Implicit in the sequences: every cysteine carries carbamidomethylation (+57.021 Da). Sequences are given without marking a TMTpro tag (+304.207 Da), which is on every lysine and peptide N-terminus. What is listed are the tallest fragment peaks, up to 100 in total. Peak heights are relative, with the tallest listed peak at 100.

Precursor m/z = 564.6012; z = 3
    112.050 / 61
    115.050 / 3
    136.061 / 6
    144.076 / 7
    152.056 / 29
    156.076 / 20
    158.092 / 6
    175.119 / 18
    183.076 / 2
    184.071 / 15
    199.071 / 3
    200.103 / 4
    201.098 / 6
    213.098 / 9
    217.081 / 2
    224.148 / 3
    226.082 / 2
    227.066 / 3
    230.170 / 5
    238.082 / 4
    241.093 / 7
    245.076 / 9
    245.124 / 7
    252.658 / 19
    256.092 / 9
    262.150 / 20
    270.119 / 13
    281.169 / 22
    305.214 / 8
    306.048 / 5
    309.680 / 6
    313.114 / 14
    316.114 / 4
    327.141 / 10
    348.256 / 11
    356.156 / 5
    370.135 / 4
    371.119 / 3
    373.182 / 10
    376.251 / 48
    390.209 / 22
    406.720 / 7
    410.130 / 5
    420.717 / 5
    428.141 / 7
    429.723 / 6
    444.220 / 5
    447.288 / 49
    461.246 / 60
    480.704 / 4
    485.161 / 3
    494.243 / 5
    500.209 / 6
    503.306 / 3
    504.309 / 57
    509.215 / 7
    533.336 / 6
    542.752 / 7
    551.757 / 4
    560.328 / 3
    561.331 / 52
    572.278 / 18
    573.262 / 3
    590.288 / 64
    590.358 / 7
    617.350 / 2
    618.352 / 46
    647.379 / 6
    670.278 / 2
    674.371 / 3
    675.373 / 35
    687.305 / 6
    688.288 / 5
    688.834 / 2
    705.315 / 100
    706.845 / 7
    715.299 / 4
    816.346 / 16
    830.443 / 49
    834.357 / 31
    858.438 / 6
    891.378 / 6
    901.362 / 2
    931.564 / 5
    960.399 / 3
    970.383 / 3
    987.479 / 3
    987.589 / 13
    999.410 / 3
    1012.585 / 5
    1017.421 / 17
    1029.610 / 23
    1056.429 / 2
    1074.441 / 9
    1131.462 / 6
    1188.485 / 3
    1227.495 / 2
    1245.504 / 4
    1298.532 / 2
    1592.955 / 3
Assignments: 175.12 is y1; 262.15 is y2; 390.21 is y3; 461.25 is y4; 590.29 is y5; 705.32 is y6; 834.36 is y7; 891.38 is y8; 960.40 is y9; 480.70 is y9^2+; 1017.42 is y10; 509.22 is y10^2+; 1074.44 is y11; 1131.46 is y12; 1188.49 is y13; 1245.50 is y14; 376.25 is b1; 447.29 is b2; 504.31 is b3; 561.33 is b4; 618.35 is b5; 675.37 is b6; 858.44 is b9; 987.48 is b10; 158.09 is y1-NH3; 245.12 is y2-NH3; 373.18 is y3-NH3; 444.22 is y4-NH3; 572.28 is y5-H2O; 573.26 is y5-NH3; 687.31 is y6-H2O; 688.29 is y6-NH3; 816.35 is y7-H2O; 999.41 is y10-H2O; 500.21 is y10-H2O^2+; 1056.43 is y11-H2O; 1227.50 is y14-H2O; 1298.53 is y15-H2O; 348.26 is a1; 533.34 is a4; 590.36 is a5; 647.38 is a6; 830.44 is a9; 115.05 is internal GG; 184.07 is internal GGS(-18.01); 200.10 is internal AQ; 217.08 is internal ED-CO; 227.07 is internal ED-H2O; 238.08 is internal S(-18.01)GE-H2O; 241.09 is internal GGGS(-18.01); 245.08 is internal ED; 256.09 is internal S(-18.01)GE; 313.11 is internal GS(-18.01)GE; 316.11 is internal DEA; 371.12 is internal S(-18.01)GED; 305.21 is intact tag
Best candidate: AAGGGGGS(-18.01)GEDEAQSR
Chance of being right: 90%
Mods: dehydration on S8 | Molecular formula: C60[13C]7H107N21[15N]2O28 | Monoisotopic mass: 1690.7831 Da | Explained intensity: 72% | Species: Mus musculus | Residues the ladder does not order: none

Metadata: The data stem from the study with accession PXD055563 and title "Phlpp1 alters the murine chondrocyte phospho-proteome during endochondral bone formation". Organism of origin: Mus musculus. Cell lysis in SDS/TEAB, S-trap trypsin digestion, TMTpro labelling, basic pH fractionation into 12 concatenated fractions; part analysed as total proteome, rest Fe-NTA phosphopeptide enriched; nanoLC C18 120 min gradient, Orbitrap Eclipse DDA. Recorded for this sample: material: chondrocytes; extract: phosphopeptide enriched (Fe-NTA); fraction: 01. Digestion enzyme: trypsin.